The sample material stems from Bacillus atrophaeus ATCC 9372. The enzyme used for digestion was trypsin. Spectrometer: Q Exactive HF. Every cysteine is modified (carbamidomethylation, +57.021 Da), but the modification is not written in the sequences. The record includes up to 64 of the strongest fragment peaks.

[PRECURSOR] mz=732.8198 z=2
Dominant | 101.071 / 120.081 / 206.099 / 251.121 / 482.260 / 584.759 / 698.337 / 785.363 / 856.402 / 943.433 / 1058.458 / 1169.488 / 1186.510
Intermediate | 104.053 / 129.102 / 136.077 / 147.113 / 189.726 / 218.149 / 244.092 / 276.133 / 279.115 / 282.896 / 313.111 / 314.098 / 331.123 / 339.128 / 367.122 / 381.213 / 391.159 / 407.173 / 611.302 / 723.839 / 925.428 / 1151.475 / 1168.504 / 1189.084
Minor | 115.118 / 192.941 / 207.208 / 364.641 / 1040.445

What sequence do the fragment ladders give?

For the precursor at m/z 732.8198 in charge state 2+, the neutral mass is 1463.625 Da.

The y ions, taken from the C-terminus, build up from water plus a proton (19.018):
y1 147.113: +128.095 = K
y2 218.149: +71.036 = A
y3 381.213: +163.064 = Y
y4 482.260: +101.047 = T
y5 611.302: +129.042 = E
y6 698.337: +87.035 = S
y7 785.363: +87.026 = S
y8 856.402: +71.039 = A
y9 943.433: +87.031 = S
y10 1058.458: +115.025 = D
y11 1186.510: +128.052 = Q
Step from the final y ion to the whole peptide (MH+): 278.12 = a gap that could be F + M

b ions, from the N-terminus, starting at a proton (1.007):
b2 279.115: +278.108 = a gap that could be D + Y, or F + M
b3 407.173: +128.058 = Q

Combined: <278.108>QDSASSETYAK. These steps give only the mass of each gap.

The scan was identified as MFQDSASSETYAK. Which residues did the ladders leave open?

Gap 278.108 -> MF (278.109)
Calculated mass 1463.624 Da; observed 1463.625 Da.

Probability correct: 99%
Annotated peaks: 251.121 -> a(2)+, 1058.458 -> y(10)+, 785.363 -> y(7)+, 943.433 -> y(9)+, 1169.488 -> y(11)-NH3+, 101.071 -> Q immonium, 1186.510 -> y(11)+, 584.759 -> y(11)-H2O++, 120.081 -> F immonium, 856.402 -> y(8)+, 698.337 -> y(6)+, 482.260 -> y(4)+, 104.053 -> M immonium, 276.133 -> int. FQ, 279.115 -> b(2)+, 244.092 -> int. QD, 218.149 -> y(2)+, 147.113 -> y(1)+, 391.159 -> int. FQD, 381.213 -> y(3)+, 407.173 -> b(3)+, 1168.504 -> y(11)-H2O+, 611.302 -> y(5)+, 331.123 -> int. QDS, 129.102 -> y(1)-H2O+, 313.111 -> int. QDS-H2O, 925.428 -> y(9)-H2O+, 136.077 -> Y immonium, 1040.445 -> y(10)-H2O+